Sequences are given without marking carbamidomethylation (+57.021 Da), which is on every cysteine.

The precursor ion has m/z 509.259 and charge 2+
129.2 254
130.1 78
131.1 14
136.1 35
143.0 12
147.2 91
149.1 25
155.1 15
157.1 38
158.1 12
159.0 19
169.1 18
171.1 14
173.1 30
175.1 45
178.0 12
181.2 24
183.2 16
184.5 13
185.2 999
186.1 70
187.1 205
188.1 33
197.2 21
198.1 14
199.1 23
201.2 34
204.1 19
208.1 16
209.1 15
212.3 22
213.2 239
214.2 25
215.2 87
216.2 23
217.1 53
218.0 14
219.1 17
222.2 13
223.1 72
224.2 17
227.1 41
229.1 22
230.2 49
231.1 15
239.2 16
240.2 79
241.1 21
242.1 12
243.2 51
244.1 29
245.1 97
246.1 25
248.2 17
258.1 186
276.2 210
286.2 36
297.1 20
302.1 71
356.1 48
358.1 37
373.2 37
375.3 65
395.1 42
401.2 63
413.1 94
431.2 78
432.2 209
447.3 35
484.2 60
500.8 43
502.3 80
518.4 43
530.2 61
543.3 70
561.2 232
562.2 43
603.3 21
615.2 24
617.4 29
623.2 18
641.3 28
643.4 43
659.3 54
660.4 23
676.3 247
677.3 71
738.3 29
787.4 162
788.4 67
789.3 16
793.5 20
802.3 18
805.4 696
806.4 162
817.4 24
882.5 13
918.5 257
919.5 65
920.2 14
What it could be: {"VLEDEGVEK": 0.99}
Formula: C43H72N10O18 | Monoisotopic mass: 1016.5026 Da | Cleavages seen: 8 of 8 | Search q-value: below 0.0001 | Protein match: Transaldolase (tal, A0QWX9) | Observed mass: 1016.503 Da | Residues whose order the peaks leave open: none
Peak labels: a(2) 185.2, y(7) 805.4, y(8) 918.5, y(1)-H2O 129.2, y(6) 676.3, b(2) 213.2, y(5) 561.2, y(2) 276.2, y(4) 432.2, y(2)-H2O 258.1, y(7) iso1 806.4, y(7)-H2O 787.4, y(1) 147.2, y(6) iso1 677.3, y(5)-H2O 543.3, y(8) iso1 919.5, y(3) 375.3, y(6)-NH3 659.3, y(5) iso1 562.2, b(6) 643.4, y(6)-NH3 iso1 660.4

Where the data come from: Species of origin: Mycolicibacterium smegmatis. Sample details: material: whole cells; medium: Middlebrook 7H9; time: mid-exponential phase (OD600 0.8); genotype: nagA deletion mutant. Proteolytic enzyme: trypsin. MS/MS acquired on Orbitrap Fusion. MS2 resolution: low (0.5 m/z tolerance).